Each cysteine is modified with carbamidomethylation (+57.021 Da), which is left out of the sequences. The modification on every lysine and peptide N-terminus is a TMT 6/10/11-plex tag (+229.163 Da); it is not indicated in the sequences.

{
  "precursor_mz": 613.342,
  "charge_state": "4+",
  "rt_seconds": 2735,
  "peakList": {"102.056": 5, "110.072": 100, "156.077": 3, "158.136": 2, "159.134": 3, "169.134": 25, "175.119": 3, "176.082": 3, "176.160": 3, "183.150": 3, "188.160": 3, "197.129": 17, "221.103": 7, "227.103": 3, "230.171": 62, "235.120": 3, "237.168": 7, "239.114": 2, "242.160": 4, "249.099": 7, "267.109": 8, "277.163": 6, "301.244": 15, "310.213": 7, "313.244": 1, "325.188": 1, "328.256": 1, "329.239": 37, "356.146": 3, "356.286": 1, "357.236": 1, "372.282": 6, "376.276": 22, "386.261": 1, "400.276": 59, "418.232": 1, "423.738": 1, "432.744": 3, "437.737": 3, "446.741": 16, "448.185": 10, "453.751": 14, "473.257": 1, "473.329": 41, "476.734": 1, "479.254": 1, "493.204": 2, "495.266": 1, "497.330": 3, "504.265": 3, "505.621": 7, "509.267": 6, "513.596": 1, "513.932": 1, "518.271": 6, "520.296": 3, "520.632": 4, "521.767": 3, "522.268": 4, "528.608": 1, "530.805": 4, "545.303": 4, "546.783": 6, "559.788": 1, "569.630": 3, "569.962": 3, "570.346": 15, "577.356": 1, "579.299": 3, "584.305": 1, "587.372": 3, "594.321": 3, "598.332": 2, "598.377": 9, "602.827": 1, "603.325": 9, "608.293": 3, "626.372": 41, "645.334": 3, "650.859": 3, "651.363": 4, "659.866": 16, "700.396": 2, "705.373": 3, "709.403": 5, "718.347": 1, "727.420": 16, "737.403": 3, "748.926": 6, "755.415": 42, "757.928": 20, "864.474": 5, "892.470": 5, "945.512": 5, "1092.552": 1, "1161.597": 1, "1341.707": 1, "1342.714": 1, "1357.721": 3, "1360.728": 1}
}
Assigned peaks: no ion series assigned
Peptide matches: none found
Precursor neutral mass: 2449.339 Da

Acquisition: The specimen is from Mus musculus. The sample: strain: C57BL/6 background; material: tibialis anterior muscle; health: mixed: healthy and Duchenne muscular dystrophy models; time: 80 weeks of age; multiplexed genotypes: wild type, mdx, mdx52 (3 mice each); fraction: IEF fraction 62. Proteolysis was carried out with trypsin. Fragmentation was carried out by HCD, with Q Exactive as the instrument.